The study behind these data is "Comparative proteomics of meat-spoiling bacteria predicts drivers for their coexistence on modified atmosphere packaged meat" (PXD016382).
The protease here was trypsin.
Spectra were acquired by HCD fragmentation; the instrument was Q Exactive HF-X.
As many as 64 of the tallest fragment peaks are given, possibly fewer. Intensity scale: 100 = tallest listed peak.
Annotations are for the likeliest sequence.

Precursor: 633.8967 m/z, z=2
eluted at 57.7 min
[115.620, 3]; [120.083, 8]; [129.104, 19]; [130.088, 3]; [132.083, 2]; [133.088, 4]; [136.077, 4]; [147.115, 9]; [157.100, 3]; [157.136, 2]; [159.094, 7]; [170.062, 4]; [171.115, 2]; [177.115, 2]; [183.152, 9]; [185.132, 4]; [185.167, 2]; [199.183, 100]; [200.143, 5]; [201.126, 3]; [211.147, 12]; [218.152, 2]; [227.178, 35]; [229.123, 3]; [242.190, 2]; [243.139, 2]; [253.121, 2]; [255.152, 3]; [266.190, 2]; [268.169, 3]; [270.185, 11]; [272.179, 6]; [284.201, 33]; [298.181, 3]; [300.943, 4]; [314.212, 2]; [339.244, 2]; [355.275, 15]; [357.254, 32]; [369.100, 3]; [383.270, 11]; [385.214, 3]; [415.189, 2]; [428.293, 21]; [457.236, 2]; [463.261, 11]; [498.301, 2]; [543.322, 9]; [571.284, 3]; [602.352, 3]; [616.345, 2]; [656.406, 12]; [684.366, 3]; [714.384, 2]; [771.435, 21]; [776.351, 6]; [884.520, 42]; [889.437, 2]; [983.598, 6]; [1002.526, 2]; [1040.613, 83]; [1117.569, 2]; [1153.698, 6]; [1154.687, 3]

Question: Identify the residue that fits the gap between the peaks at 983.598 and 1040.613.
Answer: Observed difference: 57.015. Matching residue: glycine (G). Residue mass: 57.021.

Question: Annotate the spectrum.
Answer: 129.104 y1-H2O | 130.088 y1-NH3 | 147.115 y1 | 157.100 int(GV) | 171.115 int(IG) | 183.152 int(PI-CO) | 199.183 a2 | 201.126 int(LD-CO) | 211.147 int(PI) | 227.178 b2 | 229.123 int(LD) | 242.190 y2-H2O | 266.190 b3-H2O | 270.185 int(IGV) | 284.201 b3 | 339.244 y3-H2O | 355.275 a4 | 357.254 y3 | 383.270 b4 | 385.214 int(GVLD) | 415.189 int(DIDA) | 428.293 y4 | 457.236 int(LDID) | 543.322 y5 | 656.406 y6 | 771.435 y7 | 884.520 y8 | 983.598 y9 | 1040.613 y10 | 1153.698 y11

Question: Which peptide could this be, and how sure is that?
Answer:
1) IIGVLDIDAPIK [95%]

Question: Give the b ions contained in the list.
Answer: b2, b3 and b4.

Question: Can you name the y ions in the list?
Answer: y1, y3, y4, y5, y6, y7, y8, y9, y10 and y11.

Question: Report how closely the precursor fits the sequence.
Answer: Theory gives m/z 633.8870; the error is then +15.3 ppm.